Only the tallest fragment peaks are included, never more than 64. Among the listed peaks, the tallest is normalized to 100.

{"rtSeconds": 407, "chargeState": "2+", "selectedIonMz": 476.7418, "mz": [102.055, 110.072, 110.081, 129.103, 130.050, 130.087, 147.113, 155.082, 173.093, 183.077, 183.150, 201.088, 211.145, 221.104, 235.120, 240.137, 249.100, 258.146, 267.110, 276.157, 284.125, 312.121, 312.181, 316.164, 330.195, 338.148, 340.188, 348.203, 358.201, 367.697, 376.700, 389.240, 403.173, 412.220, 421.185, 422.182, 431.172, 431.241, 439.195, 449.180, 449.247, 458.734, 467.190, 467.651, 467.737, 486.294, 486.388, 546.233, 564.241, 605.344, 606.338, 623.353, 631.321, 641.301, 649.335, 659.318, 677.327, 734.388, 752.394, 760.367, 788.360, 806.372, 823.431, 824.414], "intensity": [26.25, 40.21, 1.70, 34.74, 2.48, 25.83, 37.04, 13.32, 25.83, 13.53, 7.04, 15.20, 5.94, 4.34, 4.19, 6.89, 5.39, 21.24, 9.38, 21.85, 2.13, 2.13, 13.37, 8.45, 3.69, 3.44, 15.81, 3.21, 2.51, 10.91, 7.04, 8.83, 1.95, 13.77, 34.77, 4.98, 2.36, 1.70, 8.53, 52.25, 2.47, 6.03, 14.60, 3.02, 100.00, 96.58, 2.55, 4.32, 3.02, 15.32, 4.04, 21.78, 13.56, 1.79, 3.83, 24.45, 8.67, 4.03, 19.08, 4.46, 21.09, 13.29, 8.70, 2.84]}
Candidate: EAEHPIEK, probability 0.99
Elemental formula: C41H65N11O15
Explained intensity: 86%
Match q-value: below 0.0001
Source protein: Ketol-acid reductoisomerase (NADP(+)) (ilvC, A0A1M6E5V0)
Position in protein: 309-316
Neutral mass: 951.469 Da
Fragment matches:
| m/z | ion |
|---|---|
| 147.113 | y1+ |
| 276.157 | y2+ |
| 389.240 | y3+ |
| 486.294 | y4+ |
| 623.353 | y5+ |
| 312.181 | y5++ |
| 752.394 | y6+ |
| 376.700 | y6++ |
| 823.431 | y7+ |
| 412.220 | y7++ |
| 201.088 | b2+ |
| 467.190 | b4+ |
| 564.241 | b5+ |
| 677.327 | b6+ |
| 806.372 | b7+ |
| 129.103 | y1-H2O+ |
| 130.087 | y1-NH3+ |
| 258.146 | y2-H2O+ |
| 605.344 | y5-H2O+ |
| 734.388 | y6-H2O+ |
| 367.697 | y6-H2O++ |
| 183.077 | b2-H2O+ |
| 312.121 | b3-H2O+ |
| 449.180 | b4-H2O+ |
| 546.233 | b5-H2O+ |
| 659.318 | b6-H2O+ |
| 788.360 | b7-H2O+ |
| 102.055 | a1+ |
| 173.093 | a2+ |
| 439.195 | a4+ |
| 649.335 | a6+ |
| 467.737 | precursor-H2O++ |
| 183.150 | int. PI-CO |
| 211.145 | int. PI |
| 235.120 | int. HP |
| 249.100 | int. EH-H2O |
| 267.110 | int. EH |
| 338.148 | int. AEH |
| 340.188 | int. PIE |
| 348.203 | int. HPI |
| 110.072 | immonium H |

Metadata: The sample was sourced from Desulfofundulus sp. TPOSR. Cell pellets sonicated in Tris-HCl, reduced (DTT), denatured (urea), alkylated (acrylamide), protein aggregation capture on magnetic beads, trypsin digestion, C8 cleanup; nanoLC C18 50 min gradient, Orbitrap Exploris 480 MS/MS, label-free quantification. Experimental condition: strain: TPOSR (DSM 110707); genome: GCF_011393055.1; material: cells; treatment: lactate (20 mM) as electron donor; time: mid-exponential phase. The digesting enzyme was trypsin. The fragmentation method was HCD, and the measurements were made on Orbitrap Exploris 480.